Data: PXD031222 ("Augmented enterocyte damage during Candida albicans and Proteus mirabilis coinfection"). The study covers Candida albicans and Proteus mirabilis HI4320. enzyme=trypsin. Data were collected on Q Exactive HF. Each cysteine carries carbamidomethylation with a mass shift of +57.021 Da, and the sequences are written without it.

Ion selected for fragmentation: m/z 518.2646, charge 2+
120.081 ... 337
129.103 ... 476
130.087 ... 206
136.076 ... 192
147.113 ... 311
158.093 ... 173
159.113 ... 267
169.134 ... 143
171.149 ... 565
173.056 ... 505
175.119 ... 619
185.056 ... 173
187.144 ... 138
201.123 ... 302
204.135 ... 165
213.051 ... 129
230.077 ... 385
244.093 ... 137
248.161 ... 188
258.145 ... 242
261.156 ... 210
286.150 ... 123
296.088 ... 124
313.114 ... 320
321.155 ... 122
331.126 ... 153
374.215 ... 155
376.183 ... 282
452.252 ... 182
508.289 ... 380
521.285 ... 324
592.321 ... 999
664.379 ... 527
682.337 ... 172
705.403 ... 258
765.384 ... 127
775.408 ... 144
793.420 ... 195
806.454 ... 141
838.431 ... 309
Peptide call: DNTIAFAQR
ID confidence: 99%
Chemical formula: C44H70N14O15
Monoisotopic mass: 1034.5145 Da
Precursor error: +0.1 ppm
Cleavages seen: 6 of 8
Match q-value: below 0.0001
Species: Proteus mirabilis
Residues the ladder does not order: D1-N2, A7-Q8
Peaks accounted for: [(592.321, "y5"), (175.119, "y1"), (230.077, "b2"), (120.081, "imm(F)"), (521.285, "y4"), (313.114, "b3-H2O"), (705.403, "y6"), (158.093, "y1-NH3"), (374.215, "y3"), (331.126, "b3"), (806.454, "y7"), (213.051, "b2-NH3"), (286.150, "y2-NH3")]